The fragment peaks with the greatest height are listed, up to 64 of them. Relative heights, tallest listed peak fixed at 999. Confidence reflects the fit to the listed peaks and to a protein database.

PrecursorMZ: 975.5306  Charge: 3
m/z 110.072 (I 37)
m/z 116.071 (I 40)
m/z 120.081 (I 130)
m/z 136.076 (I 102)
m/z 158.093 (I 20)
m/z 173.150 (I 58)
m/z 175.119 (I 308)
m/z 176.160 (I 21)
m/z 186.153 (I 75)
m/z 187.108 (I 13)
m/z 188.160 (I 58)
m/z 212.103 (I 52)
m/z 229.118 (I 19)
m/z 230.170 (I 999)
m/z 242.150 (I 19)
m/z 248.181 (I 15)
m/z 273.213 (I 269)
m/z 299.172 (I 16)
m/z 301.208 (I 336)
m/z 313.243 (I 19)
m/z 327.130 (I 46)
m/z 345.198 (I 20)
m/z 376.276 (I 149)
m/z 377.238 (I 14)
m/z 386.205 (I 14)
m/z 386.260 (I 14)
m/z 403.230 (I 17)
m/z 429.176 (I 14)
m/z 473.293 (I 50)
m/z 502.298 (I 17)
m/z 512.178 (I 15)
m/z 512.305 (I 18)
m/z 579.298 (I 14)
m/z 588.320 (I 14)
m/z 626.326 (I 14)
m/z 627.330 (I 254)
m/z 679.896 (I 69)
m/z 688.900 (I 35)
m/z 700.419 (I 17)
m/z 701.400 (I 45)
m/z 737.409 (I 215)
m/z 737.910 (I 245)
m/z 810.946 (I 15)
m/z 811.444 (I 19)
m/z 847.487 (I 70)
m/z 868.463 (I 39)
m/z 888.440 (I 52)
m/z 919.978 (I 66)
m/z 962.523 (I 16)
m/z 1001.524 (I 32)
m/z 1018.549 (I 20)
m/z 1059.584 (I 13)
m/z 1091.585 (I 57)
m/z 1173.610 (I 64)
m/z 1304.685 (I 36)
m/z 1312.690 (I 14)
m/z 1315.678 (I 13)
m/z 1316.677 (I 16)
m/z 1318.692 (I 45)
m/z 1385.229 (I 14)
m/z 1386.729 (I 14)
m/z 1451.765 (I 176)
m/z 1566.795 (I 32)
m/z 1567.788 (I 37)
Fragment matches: {"175.119": "y1", "403.230": "y3", "502.298": "y4", "701.400": "y6", "1091.585": "y10", "1304.685": "y12", "1451.765": "y13", "1566.795": "y14", "962.523": "y15²⁺", "1312.690": "y21²⁺", "301.208": "b1", "512.305": "b3", "627.330": "b4", "888.440": "b6", "1001.524": "b7", "679.896": "b8²⁺", "737.409": "b9²⁺", "810.946": "b10²⁺", "158.093": "y1-NH3", "386.205": "y3-NH3", "273.213": "a1", "212.103": "internal PN", "229.118": "internal LD", "242.150": "internal IQ", "299.172": "internal QAV", "327.130": "internal PND", "473.293": "internal K[+229.1629]D", "700.419": "internal NLK[+229.1629]D", "120.081": "Imm-F", "136.076": "Imm-Y", "230.170": "cleaved tag", "737.910": "b9²⁺ isotope", "811.444": "b10²⁺ isotope", "1567.788": "y14 isotope"}
Best hit: [+229.1629]-APNDFNLK[+229.1629]DFNVGGYIQAVLDR, probability 99%
Modified residues: a TMT 6/10/11-plex tag on the N-terminus and a TMT 6/10/11-plex tag on K8 | Molecular formula: C127[13C]8H208N32[15N]2O38 | Theoretical neutral mass: 2923.5598 Da | Precursor error: +3.5 ppm | Bonds covered: 13 of 21 | Order not fixed by the main ion series: P2-N3, F5-N6, N11-V12, G13-I16, Q17-A18, L20-D21

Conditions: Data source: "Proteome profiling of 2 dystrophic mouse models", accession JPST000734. The biological material was derived from Mus musculus. Sample details: strain: C57BL/6 background; material: tibialis anterior muscle; health: mixed: healthy and Duchenne muscular dystrophy models; time: 16 weeks of age; multiplexed genotypes: wild type, mdx, mdx52 (3 mice each); fraction: IEF fraction 31. Digestion of the proteins employed trypsin. Measured on Q Exactive (HCD).